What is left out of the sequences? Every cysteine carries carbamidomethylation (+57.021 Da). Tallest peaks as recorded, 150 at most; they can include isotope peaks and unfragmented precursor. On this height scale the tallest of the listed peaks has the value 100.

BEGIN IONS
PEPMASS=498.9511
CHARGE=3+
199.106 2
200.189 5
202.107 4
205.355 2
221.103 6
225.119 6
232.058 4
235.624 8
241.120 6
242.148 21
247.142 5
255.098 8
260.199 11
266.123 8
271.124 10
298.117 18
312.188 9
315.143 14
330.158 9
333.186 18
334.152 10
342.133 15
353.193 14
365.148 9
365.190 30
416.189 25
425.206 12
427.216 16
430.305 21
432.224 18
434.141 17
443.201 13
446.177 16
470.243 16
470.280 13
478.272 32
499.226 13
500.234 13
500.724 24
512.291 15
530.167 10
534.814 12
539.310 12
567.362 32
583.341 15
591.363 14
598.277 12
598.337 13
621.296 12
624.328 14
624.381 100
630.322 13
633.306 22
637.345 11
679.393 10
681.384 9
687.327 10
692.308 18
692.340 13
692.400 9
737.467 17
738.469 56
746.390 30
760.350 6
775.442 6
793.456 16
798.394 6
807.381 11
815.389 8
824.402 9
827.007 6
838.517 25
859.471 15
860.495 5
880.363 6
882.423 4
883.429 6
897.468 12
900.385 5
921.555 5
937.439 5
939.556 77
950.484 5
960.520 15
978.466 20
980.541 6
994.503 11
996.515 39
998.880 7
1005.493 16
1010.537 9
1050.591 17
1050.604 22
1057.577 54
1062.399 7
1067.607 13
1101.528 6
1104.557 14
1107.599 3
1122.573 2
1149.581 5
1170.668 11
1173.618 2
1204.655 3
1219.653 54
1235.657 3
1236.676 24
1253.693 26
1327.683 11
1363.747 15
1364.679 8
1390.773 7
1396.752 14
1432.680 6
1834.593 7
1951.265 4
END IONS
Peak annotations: 260.199 y2+, 430.305 y4+, 567.362 y5+, 624.381 y6+, 737.467 y7+, 838.517 y8+, 939.556 y9+, 470.280 y9++, 1067.607 y10+, 1253.693 y11+, 242.148 b2+, 1235.657 b11+, 921.555 y9-H2O+, 1050.591 y10-NH3+, 1236.676 y11-NH3+, 1363.747 y12-H2O+, 225.119 b2-NH3+, 266.123 internal GHA, 365.190 internal GHAV, 416.189 internal WQT, 443.201 internal QWQ
Candidates, best first:
- LQWQTTLGHAVLK	near certain
Modifications: none; Elemental formula: C69H111N19O18; Precursor mass error: -2.7 ppm; Cleavages seen: 9 of 12; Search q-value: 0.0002; From protein: Cullin-4A (Cul4a, Q3TCH7); Observed mass: 1493.831 Da; Residues the ladder does not order: L1-Q2, A10-V11, L12-K13

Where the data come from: Species sampled: Mus musculus. Experimental condition: treatment: proximity-dependent biotinylation of Lima1 interactors; extract: anti-biotin antibody enrichment of biotinylated peptides. The peptides come from proteins digested with trypsin. These spectra were measured on timsTOF Pro. Where isotope peaks gave a fragment's charge, it was converted to its singly charged m/z.